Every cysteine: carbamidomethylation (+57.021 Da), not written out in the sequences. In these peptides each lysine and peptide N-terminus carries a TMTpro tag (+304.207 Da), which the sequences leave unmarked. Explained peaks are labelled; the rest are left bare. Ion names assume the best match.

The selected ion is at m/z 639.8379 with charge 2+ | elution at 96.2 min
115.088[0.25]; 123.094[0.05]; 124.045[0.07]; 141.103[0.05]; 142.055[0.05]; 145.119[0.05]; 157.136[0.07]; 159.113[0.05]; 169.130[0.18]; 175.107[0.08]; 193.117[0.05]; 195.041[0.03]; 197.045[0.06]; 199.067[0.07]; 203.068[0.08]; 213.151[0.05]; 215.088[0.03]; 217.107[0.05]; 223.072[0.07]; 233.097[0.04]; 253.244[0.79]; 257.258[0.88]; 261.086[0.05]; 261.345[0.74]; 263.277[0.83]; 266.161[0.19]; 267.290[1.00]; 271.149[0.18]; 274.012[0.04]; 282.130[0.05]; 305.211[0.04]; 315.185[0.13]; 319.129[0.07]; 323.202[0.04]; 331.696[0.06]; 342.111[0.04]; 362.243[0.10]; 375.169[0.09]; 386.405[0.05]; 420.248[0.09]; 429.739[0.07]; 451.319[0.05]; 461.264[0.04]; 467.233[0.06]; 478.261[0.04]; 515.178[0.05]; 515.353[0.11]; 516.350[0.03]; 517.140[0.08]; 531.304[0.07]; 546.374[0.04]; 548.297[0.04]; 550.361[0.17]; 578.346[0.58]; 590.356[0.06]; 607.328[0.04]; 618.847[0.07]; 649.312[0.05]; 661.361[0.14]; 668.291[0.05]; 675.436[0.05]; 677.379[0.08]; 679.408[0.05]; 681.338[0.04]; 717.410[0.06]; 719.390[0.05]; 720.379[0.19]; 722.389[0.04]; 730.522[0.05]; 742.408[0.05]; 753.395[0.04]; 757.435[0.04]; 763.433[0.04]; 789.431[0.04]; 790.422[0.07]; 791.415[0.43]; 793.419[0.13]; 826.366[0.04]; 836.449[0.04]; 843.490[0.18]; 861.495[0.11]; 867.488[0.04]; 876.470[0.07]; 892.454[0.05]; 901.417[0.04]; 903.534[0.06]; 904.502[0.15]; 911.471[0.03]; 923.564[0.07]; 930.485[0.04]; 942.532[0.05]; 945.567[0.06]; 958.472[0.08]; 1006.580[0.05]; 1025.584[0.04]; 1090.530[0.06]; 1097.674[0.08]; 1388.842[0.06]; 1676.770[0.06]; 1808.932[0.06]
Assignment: unknown

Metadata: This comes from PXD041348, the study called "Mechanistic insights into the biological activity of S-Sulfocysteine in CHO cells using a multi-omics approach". The analysed material came from Cricetulus griseus. Sample conditions: run type: fraction series; strain: CHO-K1 GS; material: cells; extract: tryptic peptides, high pH reversed-phase fraction; fraction: fraction 1. The peptides come from proteins digested with trypsin. The data come from timsTOF Pro.